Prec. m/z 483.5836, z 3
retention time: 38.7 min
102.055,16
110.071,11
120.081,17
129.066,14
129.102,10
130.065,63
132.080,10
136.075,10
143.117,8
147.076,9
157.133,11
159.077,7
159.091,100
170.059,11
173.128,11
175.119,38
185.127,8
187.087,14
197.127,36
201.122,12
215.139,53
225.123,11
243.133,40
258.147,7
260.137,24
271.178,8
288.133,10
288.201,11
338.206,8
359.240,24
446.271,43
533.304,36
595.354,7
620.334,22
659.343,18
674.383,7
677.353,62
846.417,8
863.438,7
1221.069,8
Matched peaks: 175.119 is y1 | 288.201 is y2 | 359.240 is y3 | 446.271 is y4 | 533.304 is y5 | 620.334 is y6 | 677.353 is y7 | 863.438 is y8 | 243.133 is b2 | 271.178 is y2-NH3 | 258.147 is y5-H2O++ | 659.343 is y7-H2O | 846.417 is y8-NH3 | 225.123 is b2-H2O | 338.206 is b3-H2O | 102.055 is a1 | 215.139 is a2 | 157.133 is internal AI-CO | 159.077 is internal SA | 185.127 is internal AI | 260.137 is internal TW-CO | 288.133 is internal TW | 159.091 is W immonium
Putative peptide: ELLETWGSSSAIR, probability 99%
Modified residues: none
Formula: C63H101N17O22
Theoretical neutral mass: 1447.7307 Da
Share of listed intensity explained: 69%
Backbone bonds with an ion: 9 of 12
Taxon: Homo sapiens

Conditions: The sample was sourced from Homo sapiens. Sample conditions: strain: 293FT; material: cells; genotype: Flag-TMEM216 expression; treatment: Flag pull-down, bait TMEM216; extract: anti-Flag affinity eluate, SDS-PAGE gel band. Proteolytic enzyme: trypsin. Recorded with HCD fragmentation (instrument: Q Exactive).